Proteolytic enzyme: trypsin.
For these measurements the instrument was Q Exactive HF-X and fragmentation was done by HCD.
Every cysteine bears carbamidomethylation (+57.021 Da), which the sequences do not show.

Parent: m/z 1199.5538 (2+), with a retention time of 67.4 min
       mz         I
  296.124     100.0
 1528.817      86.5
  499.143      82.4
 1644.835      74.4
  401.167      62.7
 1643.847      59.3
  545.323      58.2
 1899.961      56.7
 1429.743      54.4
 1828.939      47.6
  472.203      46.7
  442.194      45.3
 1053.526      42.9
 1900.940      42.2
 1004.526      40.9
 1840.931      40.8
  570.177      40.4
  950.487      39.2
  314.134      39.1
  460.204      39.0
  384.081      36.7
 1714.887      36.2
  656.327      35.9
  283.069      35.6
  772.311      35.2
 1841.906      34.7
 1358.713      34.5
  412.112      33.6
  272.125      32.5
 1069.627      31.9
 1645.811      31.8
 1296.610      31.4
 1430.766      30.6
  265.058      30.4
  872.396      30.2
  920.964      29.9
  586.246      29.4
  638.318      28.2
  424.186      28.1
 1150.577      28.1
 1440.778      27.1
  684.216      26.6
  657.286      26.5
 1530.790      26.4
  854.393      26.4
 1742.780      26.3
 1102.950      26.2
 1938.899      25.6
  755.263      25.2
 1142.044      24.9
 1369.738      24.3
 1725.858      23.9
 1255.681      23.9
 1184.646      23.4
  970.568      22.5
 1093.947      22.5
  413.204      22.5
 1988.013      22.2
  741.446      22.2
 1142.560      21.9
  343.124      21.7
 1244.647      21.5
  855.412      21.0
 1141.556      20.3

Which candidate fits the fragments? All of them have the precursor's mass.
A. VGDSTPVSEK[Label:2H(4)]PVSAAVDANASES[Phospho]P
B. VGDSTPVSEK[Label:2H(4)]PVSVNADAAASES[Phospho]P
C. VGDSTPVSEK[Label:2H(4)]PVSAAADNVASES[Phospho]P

A.

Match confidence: very high, 98%
Annotated peaks:
265.058 y2-H2O
272.125 b3
283.069 y2
314.134 y3-H3PO4
384.081 internal-SES[Phospho]
401.167 y4-H3PO4
412.112 y3
413.204 internal-PVSE
442.194 b5-H2O
460.204 b5
472.203 y5-H3PO4
499.143 y4
545.323 internal-PVSEK[Label:2H(4)]
570.177 y5
586.246 y6-H3PO4
638.318 b7-H2O
656.327 b7
657.286 y7-H3PO4
755.263 y7
772.311 y8-H3PO4
854.393 b9-H2O
872.396 b9
920.964 y19-H3PO4 2+
950.487 b20 2+
1004.526 b10
1296.610 y14-H3PO4
1358.713 b14
1429.743 b15
1528.817 b16
1643.847 b17
1714.887 b18
1742.780 y17
1828.939 b19
1840.931 y19-H3PO4
1899.961 b20
1938.899 y19